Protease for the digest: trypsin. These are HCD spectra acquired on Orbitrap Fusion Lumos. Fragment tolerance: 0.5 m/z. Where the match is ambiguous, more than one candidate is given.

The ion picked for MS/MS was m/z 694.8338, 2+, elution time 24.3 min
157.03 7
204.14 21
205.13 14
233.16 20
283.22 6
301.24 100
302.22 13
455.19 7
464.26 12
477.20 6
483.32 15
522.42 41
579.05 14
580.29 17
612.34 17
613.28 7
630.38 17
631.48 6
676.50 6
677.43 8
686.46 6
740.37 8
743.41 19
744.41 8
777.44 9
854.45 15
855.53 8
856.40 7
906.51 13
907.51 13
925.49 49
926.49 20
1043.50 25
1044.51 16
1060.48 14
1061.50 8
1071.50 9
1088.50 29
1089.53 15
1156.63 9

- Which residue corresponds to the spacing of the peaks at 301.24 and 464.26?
  Peak-to-peak difference 163.02; matches tyrosine (Y), residue mass 163.06.

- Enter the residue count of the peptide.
  A total of 12 residues.

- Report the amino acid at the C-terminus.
  K = lysine.

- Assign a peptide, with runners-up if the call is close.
  * TMIHEQNAYPGK (confidence 0.99)

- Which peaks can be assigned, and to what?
  204.14 y2, 301.24 y3, 464.26 y4, 777.44 y7, 906.51 y8, 1043.50 y9, 522.42 y9²⁺, 1156.63 y10, 579.05 y10²⁺, 233.16 b2, 483.32 b4, 612.34 b5, 740.37 b6, 854.45 b7, 925.49 b8, 1088.50 b9, 283.22 y3-H2O, 907.51 b8-H2O, 1071.50 b9-NH3, 455.19 a4, 613.28 b5 M+1, 855.53 b7 M+1, 926.49 b8 M+1, 1044.51 y9 M+1, 1089.53 b9 M+1

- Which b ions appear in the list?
  b2, b4, b5, b6, b7, b8 and b9.

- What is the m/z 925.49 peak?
  The signal at m/z 925.49 corresponds to b8, namely the first 8 residues (TMIHEQNA), charge 1+.

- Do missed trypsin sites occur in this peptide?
  None were missed.

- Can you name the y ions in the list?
  y2, y3, y4, y7, y8, y9 and y10.